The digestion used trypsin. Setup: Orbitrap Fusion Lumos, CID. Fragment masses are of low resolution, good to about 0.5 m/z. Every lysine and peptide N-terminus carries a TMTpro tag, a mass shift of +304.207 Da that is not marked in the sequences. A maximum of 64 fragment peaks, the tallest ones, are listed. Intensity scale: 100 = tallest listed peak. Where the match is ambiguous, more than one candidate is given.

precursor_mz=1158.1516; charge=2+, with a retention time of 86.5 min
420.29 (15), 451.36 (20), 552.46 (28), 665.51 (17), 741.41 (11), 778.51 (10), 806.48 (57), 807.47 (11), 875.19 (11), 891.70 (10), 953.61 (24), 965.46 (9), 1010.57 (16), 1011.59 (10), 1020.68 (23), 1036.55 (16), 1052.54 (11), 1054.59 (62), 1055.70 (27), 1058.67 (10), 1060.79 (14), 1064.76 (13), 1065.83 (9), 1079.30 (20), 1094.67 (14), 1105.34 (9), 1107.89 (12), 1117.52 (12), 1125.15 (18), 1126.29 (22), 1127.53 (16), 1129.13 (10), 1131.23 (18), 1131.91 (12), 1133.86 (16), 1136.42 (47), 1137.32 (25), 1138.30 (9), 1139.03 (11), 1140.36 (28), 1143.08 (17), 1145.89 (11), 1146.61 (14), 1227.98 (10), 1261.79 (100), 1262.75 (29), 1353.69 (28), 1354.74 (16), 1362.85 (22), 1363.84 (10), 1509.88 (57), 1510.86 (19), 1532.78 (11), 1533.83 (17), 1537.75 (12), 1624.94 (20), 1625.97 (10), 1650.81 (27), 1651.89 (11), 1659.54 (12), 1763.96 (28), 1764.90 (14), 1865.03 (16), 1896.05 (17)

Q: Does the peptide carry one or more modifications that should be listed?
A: No modification to report.

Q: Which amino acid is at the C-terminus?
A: K, lysine.

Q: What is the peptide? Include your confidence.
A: DGTIDFTPGSELLITK [0.99]

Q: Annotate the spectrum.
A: 451.36 = y1; 552.46 = y2; 665.51 = y3; 778.51 = y4; 891.70 = y5; 1020.68 = y6; 1261.79 = y9; 1362.85 = y10; 1509.88 = y11; 1624.94 = y12; 1896.05 = y15; 420.29 = b1; 806.48 = b5; 953.61 = b6; 1054.59 = b7; 1537.75 = b12; 1650.81 = b13; 1763.96 = b14; 1865.03 = b15; 1036.55 = b7-H2O; 807.47 = b5 iso1; 1055.70 = b7 iso1; 1262.75 = y9 iso1; 1363.84 = y10 iso1; 1510.86 = y11 iso1; 1625.97 = y12 iso1; 1651.89 = b13 iso1; 1764.90 = b14 iso1

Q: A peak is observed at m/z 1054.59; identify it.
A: Ion b7 is the peak at m/z 1054.59: the first 7 residues (DGTIDFT), charge 1+.

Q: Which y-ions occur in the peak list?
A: y1, y2, y3, y4, y5, y6, y9, y10, y11, y12 and y15.